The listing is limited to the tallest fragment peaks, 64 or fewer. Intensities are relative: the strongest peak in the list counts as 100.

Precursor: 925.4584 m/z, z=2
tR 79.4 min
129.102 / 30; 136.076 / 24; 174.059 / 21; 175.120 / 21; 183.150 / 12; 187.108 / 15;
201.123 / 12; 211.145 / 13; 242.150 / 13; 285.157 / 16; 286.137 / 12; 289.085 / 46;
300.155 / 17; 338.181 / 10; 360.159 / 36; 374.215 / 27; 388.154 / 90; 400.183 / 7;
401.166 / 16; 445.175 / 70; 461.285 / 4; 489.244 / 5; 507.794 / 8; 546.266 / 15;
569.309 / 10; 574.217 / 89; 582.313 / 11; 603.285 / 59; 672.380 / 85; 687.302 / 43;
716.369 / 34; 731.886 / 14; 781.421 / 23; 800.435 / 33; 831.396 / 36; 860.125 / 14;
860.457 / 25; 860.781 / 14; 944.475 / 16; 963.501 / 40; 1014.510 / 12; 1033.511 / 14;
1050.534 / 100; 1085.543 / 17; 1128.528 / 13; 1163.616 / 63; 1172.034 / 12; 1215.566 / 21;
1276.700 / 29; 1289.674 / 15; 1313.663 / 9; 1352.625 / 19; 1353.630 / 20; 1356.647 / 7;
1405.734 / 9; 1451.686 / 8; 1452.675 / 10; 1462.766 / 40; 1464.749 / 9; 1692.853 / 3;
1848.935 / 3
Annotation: 129.102 y1-H2O+, 136.076 imm. Y, 174.059 b1+, 201.123 internal LS, 289.085 b2+, 360.159 a3+, 388.154 b3+, 401.166 internal DVGE, 445.175 b4+, 461.285 y4+, 574.217 b5+, 582.313 y10++, 672.380 y6+, 687.302 b6+, 731.886 y13++, 781.421 y14++, 800.435 y7+, 963.501 y8+, 1033.511 y9-NH3+, 1050.534 y9+, 1163.616 y10+, 1276.700 y11+, 1405.734 y12+, 1462.766 y13+
Match: [Acetyl]-MDVGELLSYQPNRGTK (almost certain, 99%)
Mods: acetylation on the N-terminus | Theoretical neutral mass: 1848.9040 Da | Share of listed intensity explained: 62% | Bond coverage: 11 of 15 | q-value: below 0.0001 | Taxon: Mus musculus | Measured neutral mass: 1848.902 Da | Order not fixed by the main ion series: P11-N12, R13-K16
Probable second peptide in the scan: ADLMDRLQAALDNEAGGRPAM[Oxidation]EPGNGSLDLGGDAAGR (4+), giving 175.120 y1+, 300.155 b3+, 374.215 y4+, 489.244 y5+, 546.266 y6+, 603.285 y7+, 716.369 y8+, 831.396 y9+, 944.475 y10+, 1014.510 b9+, 1085.543 b10+, 1356.647 y15+

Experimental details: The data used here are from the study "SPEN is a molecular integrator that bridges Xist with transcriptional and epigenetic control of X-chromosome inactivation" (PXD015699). organism=Mus musculus. Enzymatic digestion was performed using trypsin. How were the spectra acquired? On Q Exactive HF-X, using HCD.